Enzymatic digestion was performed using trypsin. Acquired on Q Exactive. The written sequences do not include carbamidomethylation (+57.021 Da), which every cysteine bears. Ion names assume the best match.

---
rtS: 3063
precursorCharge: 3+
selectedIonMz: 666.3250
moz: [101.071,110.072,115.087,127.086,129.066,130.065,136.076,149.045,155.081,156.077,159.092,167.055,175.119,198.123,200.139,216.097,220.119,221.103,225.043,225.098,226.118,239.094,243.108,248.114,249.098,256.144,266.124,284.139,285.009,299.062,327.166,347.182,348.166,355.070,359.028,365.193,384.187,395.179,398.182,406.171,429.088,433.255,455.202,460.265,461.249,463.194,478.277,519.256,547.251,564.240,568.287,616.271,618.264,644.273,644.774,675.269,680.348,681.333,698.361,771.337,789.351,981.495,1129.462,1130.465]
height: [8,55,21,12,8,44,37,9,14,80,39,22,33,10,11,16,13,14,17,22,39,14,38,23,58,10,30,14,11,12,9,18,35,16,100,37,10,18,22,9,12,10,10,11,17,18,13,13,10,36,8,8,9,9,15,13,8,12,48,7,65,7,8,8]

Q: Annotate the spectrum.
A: a1+ = 101.07 | H immonium = 110.07 | internal GP-CO = 127.09 | Y immonium = 136.08 | internal GP = 155.08 | y1+ = 156.08 | W immonium = 159.09 | internal PQ-CO = 198.12 | y2-H2O+ = 225.10 | internal PQ = 226.12 | y2+ = 243.11 | b2-H2O+ = 248.11 | b2-NH3+ = 249.10 | internal PW-CO = 256.14 | b2+ = 266.12 | internal PW = 284.14 | internal PQT = 327.17 | b3-H2O+ = 347.18 | b3-NH3+ = 348.17 | b3+ = 365.19 | internal PQTG = 384.19 | y7++ = 395.18 | internal PWN = 398.18 | y3+ = 406.17 | internal GPWN = 455.20 | b4-H2O+ = 460.27 | b4-NH3+ = 461.25 | y4+ = 463.19 | b4+ = 478.28 | internal PQTGY = 547.25 | y5+ = 564.24 | y6-NH3+ = 675.27 | b6-H2O+ = 680.35 | b6-NH3+ = 681.33 | b6+ = 698.36 | y7-H2O+ = 771.34 | y7+ = 789.35 | b8+ = 981.50

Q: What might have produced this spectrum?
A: QHVIYGPWNLPQTGYSH
P(correct): 0.99

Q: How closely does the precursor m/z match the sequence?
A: Taking 666.3270 as the calculated m/z, the error equals -3.0 ppm.

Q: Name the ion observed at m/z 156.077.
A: Peak at m/z 156.077, assigned y1+: the last residue (H), charge 1+.